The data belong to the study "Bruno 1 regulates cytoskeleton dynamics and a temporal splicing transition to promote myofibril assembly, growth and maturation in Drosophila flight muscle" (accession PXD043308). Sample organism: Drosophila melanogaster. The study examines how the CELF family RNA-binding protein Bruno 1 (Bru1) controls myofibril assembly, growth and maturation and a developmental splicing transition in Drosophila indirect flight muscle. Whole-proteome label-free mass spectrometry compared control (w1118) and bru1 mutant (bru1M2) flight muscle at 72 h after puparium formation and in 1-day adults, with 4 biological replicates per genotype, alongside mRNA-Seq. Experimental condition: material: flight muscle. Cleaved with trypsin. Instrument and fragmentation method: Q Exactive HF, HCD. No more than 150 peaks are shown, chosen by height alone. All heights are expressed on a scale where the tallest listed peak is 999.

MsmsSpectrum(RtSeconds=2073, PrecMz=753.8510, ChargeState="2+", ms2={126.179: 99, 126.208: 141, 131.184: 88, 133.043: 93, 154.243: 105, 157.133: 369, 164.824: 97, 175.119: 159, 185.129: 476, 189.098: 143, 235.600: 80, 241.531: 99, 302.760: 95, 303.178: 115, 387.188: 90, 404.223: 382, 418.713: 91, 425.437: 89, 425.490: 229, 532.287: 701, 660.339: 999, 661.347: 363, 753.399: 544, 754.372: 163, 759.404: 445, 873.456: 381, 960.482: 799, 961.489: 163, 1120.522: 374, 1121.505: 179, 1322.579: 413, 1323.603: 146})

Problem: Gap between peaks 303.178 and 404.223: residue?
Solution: The spacing of 101.045 matches threonine (T), whose residue mass is 101.048.

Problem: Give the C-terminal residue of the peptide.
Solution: Arginine (R).

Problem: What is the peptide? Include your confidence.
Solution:
1. LASDC[Carbamidomethyl]SNVQGATGAR, probability 99%

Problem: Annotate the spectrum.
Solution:
mz,ion
660.339,y7+
960.482,y10+
532.287,y6+
185.129,b2+
759.404,y8+
1322.579,y13+
404.223,y4+
873.456,y9+
1120.522,y11+
157.133,a2+
661.347,y7+ iso1
961.489,y10+ iso1
175.119,y1+
303.178,y3+
133.043,C(cam) immonium
387.188,b4+

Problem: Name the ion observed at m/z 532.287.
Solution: The ion y6+ gives the peak at m/z 532.287; it corresponds to the last 6 residues (GATGAR), charge 1+.